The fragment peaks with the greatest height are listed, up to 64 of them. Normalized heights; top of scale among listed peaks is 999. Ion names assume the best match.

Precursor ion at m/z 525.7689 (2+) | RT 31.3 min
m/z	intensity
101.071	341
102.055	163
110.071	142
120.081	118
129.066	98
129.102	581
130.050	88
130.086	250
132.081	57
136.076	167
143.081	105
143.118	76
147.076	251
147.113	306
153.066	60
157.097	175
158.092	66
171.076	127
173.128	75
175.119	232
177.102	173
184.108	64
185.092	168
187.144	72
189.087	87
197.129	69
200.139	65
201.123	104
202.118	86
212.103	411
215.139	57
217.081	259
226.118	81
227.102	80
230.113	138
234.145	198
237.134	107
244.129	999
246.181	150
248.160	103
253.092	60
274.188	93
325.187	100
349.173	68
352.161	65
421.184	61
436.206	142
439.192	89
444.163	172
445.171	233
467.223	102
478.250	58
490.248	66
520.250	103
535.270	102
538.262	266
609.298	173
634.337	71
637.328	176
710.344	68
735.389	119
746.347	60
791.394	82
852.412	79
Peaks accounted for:
y1: 147.113
y2: 234.145
y3: 349.173
y4: 436.206
y5: 535.270
y6: 634.337
y7: 735.389
b2: 217.081
y1-H2O: 129.102
y1-NH3: 130.086
a2: 189.087
Possible sequences: {"TDVTVVSN[+0.9840]SK": "near certain"}
Monoisotopic mass: 1049.5241 Da; Precursor mass error: -0.8 ppm; Cleavages seen: 8 of 9; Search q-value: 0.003; Neutral mass: 1049.523 Da

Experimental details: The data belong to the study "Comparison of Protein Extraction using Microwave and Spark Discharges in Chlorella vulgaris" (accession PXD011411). Organism: Chlorella vulgaris. Sample conditions: material: whole cells; treatment: spark discharge; extract: pellet; time: directly processed. Protease for the digest: trypsin. MS/MS on Q Exactive, fragmentation by HCD.